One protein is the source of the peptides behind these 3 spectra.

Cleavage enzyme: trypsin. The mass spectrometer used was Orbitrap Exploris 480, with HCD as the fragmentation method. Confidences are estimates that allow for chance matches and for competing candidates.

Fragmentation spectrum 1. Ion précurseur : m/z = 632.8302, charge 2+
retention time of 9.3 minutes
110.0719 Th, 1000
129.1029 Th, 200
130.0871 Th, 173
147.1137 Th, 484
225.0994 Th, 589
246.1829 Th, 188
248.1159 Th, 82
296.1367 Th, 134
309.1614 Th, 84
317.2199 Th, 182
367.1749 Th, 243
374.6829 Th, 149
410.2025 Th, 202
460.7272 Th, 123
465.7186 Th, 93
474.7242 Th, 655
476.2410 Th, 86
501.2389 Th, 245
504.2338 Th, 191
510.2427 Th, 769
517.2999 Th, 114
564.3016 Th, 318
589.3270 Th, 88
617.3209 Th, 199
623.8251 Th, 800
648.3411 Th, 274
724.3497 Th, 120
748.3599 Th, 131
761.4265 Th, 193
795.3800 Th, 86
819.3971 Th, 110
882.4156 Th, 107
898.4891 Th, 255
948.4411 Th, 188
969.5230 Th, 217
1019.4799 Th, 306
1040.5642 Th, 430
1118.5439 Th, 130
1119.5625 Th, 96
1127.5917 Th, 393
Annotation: 110.0719 -> Imm-H; 129.1029 -> y1-H2O; 130.0871 -> y1-NH3; 147.1137 -> y1; 225.0994 -> b2; 246.1829 -> y2; 296.1367 -> b3; 309.1614 -> b6(2+); 317.2199 -> y3; 367.1749 -> b4; 374.6829 -> b7(2+); 410.2025 -> b8(2+); 465.7186 -> b9-H2O(2+); 474.7242 -> b9(2+); 476.2410 -> a5; 501.2389 -> b10-H2O(2+); 504.2338 -> b5; 510.2427 -> b10(2+); 517.2999 -> y5; 564.3016 -> y11(2+); 589.3270 -> a6; 617.3209 -> b6; 623.8251 -> precursor-H2O(2+); 648.3411 -> y6; 748.3599 -> b7; 761.4265 -> y7; 819.3971 -> b8; 898.4891 -> y8; 948.4411 -> b9; 969.5230 -> y9; 1019.4799 -> b10; 1040.5642 -> y10; 1118.5439 -> b11; 1127.5917 -> y11
Interpretation: HSAAHIMAEAVK (99%)

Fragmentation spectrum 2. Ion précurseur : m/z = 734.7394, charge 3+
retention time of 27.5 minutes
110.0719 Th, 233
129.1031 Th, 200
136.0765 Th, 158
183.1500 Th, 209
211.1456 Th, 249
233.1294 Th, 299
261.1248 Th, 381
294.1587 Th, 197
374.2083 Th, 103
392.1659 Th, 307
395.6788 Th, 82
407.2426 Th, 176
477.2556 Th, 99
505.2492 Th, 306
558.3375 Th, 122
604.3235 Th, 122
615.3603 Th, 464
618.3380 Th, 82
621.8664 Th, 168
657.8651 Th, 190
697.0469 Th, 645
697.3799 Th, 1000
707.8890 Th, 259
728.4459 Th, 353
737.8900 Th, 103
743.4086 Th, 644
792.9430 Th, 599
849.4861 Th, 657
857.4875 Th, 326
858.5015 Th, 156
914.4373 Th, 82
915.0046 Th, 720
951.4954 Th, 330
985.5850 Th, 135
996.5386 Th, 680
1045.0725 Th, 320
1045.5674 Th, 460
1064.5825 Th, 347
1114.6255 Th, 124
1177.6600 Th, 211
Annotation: 136.0765 -> Imm-Y; 183.1500 -> a2; 211.1456 -> b2; 233.1294 -> int PY-CO; 261.1248 -> int PY; 374.2083 -> b3; 392.1659 -> int PYM; 477.2556 -> a4; 505.2492 -> b4; 558.3375 -> y5; 604.3235 -> int PYMLV; 615.3603 -> y6; 618.3380 -> b5; 621.8664 -> y11(2+); 697.0469 -> y19(3+); 697.3799 -> y19(3+) M+1; 707.8890 -> y13(2+); 728.4459 -> y7; 737.8900 -> b13(2+); 743.4086 -> y14(2+); 792.9430 -> y15(2+); 849.4861 -> y16(2+); 857.4875 -> y8; 915.0046 -> y17(2+); 985.5850 -> y9; 996.5386 -> y18(2+); 1045.0725 -> y19(2+); 1045.5674 -> y19(2+) M+1; 1114.6255 -> y10
Interpretation: IPYMLVAGDKEKELGGLNVR (99%)

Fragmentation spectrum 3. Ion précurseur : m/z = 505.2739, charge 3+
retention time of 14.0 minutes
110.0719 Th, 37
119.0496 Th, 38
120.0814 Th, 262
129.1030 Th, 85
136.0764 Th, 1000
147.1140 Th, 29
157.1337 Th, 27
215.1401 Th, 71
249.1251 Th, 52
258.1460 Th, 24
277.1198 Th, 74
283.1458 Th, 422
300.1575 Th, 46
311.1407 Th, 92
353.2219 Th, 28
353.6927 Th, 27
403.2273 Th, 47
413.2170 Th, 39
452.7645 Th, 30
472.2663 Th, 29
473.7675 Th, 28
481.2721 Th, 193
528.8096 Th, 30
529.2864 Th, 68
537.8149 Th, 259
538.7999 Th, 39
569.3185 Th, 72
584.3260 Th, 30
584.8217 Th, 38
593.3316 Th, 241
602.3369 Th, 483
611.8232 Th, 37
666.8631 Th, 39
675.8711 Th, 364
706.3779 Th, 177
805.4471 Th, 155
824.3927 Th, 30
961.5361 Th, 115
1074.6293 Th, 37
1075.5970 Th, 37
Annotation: 110.0719 -> Imm-H; 120.0814 -> Imm-F; 129.1030 -> y1-H2O; 136.0764 -> Imm-Y; 147.1140 -> y1; 249.1251 -> int FE-CO; 258.1460 -> y2-H2O; 277.1198 -> int FE; 283.1458 -> a2; 300.1575 -> int ELG; 311.1407 -> b2; 353.6927 -> y5(2+); 403.2273 -> y6(2+); 413.2170 -> y3; 452.7645 -> y7(2+); 472.2663 -> y8-H2O(2+); 481.2721 -> y8(2+); 528.8096 -> y9-H2O(2+); 537.8149 -> y9(2+); 569.3185 -> y4; 593.3316 -> y10-H2O(2+); 602.3369 -> y10(2+); 666.8631 -> y11-H2O(2+); 675.8711 -> y11(2+); 706.3779 -> y5; 805.4471 -> y6; 961.5361 -> y8; 1074.6293 -> y9
Interpretation: YFELGVVHRHEK (99%)

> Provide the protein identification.
Threonine--tRNA ligase (thrS, A0A4P6HMY1, Solidesulfovibrio carbinolicus).

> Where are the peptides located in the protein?
HSAAHIMAEAVK (73-84), YFELGVVHRHEK (355-366), IPYMLVAGDKEKELGGLNVR (589-608).

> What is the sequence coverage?
The protein has 647 residues and they cover 44 of them (7%).